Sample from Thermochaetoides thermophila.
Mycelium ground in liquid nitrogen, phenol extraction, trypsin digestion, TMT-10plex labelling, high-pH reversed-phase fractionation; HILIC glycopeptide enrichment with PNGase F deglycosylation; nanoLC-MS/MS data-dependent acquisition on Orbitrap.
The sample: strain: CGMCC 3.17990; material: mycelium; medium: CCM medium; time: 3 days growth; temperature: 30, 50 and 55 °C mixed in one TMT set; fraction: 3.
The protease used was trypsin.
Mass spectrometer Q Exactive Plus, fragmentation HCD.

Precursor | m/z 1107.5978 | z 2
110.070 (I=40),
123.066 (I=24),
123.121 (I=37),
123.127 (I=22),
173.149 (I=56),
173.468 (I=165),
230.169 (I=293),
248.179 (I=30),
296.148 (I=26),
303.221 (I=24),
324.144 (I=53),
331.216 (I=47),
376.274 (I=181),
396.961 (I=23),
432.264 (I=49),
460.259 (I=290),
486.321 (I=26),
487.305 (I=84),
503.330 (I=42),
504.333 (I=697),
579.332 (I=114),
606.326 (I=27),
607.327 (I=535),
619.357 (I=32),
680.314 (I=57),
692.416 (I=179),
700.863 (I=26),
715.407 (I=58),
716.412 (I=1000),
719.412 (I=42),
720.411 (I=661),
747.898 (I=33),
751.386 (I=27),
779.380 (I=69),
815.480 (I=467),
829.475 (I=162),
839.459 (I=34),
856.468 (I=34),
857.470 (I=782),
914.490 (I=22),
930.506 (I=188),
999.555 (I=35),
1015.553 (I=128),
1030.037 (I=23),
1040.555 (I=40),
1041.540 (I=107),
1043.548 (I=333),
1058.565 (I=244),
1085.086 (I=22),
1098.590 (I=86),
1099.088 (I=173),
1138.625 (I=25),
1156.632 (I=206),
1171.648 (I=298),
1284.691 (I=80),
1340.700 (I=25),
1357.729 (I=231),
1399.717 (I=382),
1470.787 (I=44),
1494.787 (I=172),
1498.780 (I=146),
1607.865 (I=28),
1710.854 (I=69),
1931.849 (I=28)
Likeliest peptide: (+229.16)-TEFIHWIQDVPDQK(+229.16)
Estimated probability: 0.99
Error: -3.4 ppm
Intensity explained: 91%
Bond coverage: 13 of 13
From protein: Putative thiamin pyrophosphate binding protein (CTHT_0021400, G0S3I7)
Observed mass: 2213.181 Da
Identified fragments: 376.27 y1; 504.33 y2; 619.36 y3; 716.41 y4; 815.48 y5; 930.51 y6; 1058.57 y7; 1171.65 y8; 1357.73 y9; 1494.79 y10; 747.90 y10²⁺; 1607.87 y11; 331.22 b1; 460.26 b2; 607.33 b3; 720.41 b4; 857.47 b5; 1043.55 b6; 1156.63 b7; 1284.69 b8; 1399.72 b9; 1498.78 b10; 1710.85 b12; 486.32 y2-H2O; 487.31 y2-NH3; 1040.56 y7-H2O; 1041.54 y7-NH3; 1340.70 y9-NH3; 839.46 b5-H2O; 1138.63 b7-H2O; 303.22 a1; 432.26 a2; 579.33 a3; 692.42 a4; 829.48 a5; 1015.55 a6; 1470.79 a10; 1098.59 precursor-H2O²⁺; 1099.09 precursor-NH3²⁺; 296.15 int(HW-CO); 324.14 int(HW); 110.07 Imm-H; 230.17 tag ion